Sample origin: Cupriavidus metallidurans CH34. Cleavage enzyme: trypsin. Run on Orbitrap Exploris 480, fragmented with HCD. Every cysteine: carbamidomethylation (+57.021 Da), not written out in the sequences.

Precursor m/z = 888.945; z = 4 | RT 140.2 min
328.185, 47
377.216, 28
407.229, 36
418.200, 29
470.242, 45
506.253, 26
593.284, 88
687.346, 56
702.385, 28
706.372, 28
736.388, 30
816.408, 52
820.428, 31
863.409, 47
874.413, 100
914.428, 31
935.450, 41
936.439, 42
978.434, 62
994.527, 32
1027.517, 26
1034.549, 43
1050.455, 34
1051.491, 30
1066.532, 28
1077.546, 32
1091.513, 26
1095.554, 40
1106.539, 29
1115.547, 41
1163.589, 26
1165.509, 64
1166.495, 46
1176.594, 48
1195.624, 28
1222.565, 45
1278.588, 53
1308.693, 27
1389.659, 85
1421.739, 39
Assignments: y3 at 377.216; y4 at 506.253; y5 at 593.284; y6 at 706.372; y7 at 820.428; y8 at 935.450; y9 at 1050.455; y10 at 1165.509; y11 at 1278.588; y15 2+ at 874.413; b9 at 1095.554; b12 at 1421.739; b7-H2O at 863.409; b9-H2O at 1077.546; b10-H2O at 1176.594; b12-H2O 2+ at 702.385; internal PPFQ at 470.242
Call: IEVLCHELTVLNPSVTPPFQLDDDNLSETTR
Posterior probability: 0.90
Share of listed intensity explained: 46% | Bond coverage: 12 of 30 | Species: Cupriavidus metallidurans | Measured neutral mass: 3551.751 Da